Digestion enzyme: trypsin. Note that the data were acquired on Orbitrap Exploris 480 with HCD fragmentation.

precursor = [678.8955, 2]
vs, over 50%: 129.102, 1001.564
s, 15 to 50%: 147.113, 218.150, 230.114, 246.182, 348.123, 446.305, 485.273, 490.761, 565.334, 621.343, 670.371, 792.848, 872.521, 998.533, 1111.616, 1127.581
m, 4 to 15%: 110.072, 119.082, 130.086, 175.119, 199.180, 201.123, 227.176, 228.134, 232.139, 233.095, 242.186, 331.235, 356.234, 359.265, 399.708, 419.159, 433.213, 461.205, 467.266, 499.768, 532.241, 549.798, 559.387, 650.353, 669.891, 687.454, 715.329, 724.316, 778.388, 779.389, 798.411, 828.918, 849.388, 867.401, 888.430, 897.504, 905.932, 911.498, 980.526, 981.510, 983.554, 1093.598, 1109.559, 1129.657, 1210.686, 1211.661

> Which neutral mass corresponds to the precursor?
In daltons, 1355.776, from (m/z − 1.00728) × 2.

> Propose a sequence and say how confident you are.
  GGLKEGQQISLVK (0.99)

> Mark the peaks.
129.102 = y1-H2O, 130.086 = y1-NH3, 147.113 = y1, 201.123 = int. IS, 228.134 = b3, 242.186 = int. LK, 246.182 = y2, 356.234 = b4, 359.265 = y3, 399.708 = b8^2+, 446.305 = y4, 467.266 = b5-H2O, 485.273 = b5, 490.761 = b10-H2O^2+, 499.768 = b10^2+, 559.387 = y5, 565.334 = y10^2+, 669.891 = parent-H2O^2+, 798.411 = b8, 872.521 = y8, 911.498 = b9, 980.526 = b10-H2O, 981.510 = b10-NH3, 983.554 = y9-H2O, 998.533 = b10, 1001.564 = y9, 1093.598 = b11-H2O, 1111.616 = b11, 1129.657 = y10, 1210.686 = b12

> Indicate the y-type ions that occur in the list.
y1, y2, y3, y4, y5, y8, y9 and y10.

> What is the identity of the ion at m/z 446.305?
The peak at m/z 446.305 is y4: the last 4 residues (SLVK), charge 1+.

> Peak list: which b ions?
b3, b4, b5, b8, b9, b10, b11 and b12.